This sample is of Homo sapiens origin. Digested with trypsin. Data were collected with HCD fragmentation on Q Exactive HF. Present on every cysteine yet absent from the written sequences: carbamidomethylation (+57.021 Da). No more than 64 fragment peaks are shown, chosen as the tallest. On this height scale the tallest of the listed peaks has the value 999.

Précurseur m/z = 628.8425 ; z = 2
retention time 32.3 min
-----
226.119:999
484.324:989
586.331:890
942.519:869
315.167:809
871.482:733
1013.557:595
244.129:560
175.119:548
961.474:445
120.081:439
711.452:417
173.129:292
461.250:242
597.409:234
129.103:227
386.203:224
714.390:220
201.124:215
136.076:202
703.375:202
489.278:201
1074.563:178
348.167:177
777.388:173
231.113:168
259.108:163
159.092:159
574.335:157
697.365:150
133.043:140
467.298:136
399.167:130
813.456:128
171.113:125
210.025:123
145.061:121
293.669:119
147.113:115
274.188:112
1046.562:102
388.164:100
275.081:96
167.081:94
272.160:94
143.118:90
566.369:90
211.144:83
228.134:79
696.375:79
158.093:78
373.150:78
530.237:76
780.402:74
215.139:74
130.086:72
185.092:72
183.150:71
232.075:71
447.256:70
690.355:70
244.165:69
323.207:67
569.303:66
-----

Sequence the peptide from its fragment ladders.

The precursor at m/z 628.8425, charge 2+, has a neutral mass of 1255.670 Da.

y ladder from the C-terminus, baseline water + proton = 19.018:
y1 175.119: +156.101 = R
y2 274.188: +99.069 = V
y4 484.324: +210.136 = maybe L/I + P; order not shown
y5 597.409: +113.085 = L/I
y6 711.452: +114.043 = N
y7 871.482: +160.030 = C(+57.02)
y8 942.519: +71.037 = A
y9 1013.557: +71.038 = A
The whole peptide (MH+) lies 243.12 above the last y ion, matching maybe D + K, or G + W, or R + S; order not shown

b ladder from the N-terminus, baseline proton = 1.007:
b ion 145.061: +144.054 = maybe G + S; order not shown
b ion 244.129: +99.068 = V
b ion 315.167: +71.038 = A
b ion 386.203: +71.036 = A

So far the sequence reads (144.054 Da)VAACNL(210.136 Da)VR, with masses in place of the unread parts. Leu and Ile weigh the same, so both are written L.

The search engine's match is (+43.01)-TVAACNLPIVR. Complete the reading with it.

Gap 144.054 -> (+43.01)-T (144.053)
Gap 210.136 -> PI (210.137)
Total: 1255.671 Da calculated, 1255.670 Da from the precursor.

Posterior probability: 90%
Identified fragments: 226.12 b2-H2O | 484.32 y4 | 942.52 y8 | 315.17 b3 | 871.48 y7 | 1013.56 y9 | 244.13 b2 | 175.12 y1 | 711.45 y6 | 597.41 y5 | 386.20 b4 | 133.04 immonium C(cam) | 467.30 y4-NH3 | 171.11 VA internal | 145.06 b1 | 274.19 y2 | 388.16 CNL internal | 275.08 CN internal | 143.12 VA-CO internal | 211.14 LP internal | 228.13 NL internal | 158.09 y1-NH3 | 183.15 LP-CO internal | 232.08 AC internal